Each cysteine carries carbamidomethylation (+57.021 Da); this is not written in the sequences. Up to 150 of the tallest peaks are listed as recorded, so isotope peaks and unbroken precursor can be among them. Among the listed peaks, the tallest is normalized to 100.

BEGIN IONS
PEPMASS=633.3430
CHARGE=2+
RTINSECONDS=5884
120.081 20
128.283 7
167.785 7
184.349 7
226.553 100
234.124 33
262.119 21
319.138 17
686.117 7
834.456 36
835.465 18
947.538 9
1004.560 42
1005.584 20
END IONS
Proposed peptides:
1. NFGLGGVLWFR 0.90
Modified residues: none; Elemental formula: C62H88N16O13; Precursor mass error: -0.2 ppm; Bond coverage: 3 of 10; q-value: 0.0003; Protein match: Aspartate--tRNA ligase (aspS, A0A1M7SV08); Protein's organism: Fervidobacterium gondwanense; Measured neutral mass: 1264.671 Da; Order not fixed by the main ion series: N1-F2, G5-R11
What each peak is: 834.456 [y7] | 947.538 [y8] | 1004.560 [y9] | 262.119 [b2] | 319.138 [b3] | 234.124 [a2] | 120.081 [F immonium] | 835.465 [y7 M+1]

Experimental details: Source organism: Fervidobacterium gondwanense DSM 13020. Proteins extracted by bead-beating, short SDS-PAGE migration, single band excised, cysteine alkylation, trypsin digestion; peptides analysed on Orbitrap Exploris 480 in data-dependent mode; spectral counting quantification. Proteins were subjected to digestion with trypsin. The instrument in this experiment was Orbitrap Exploris 480.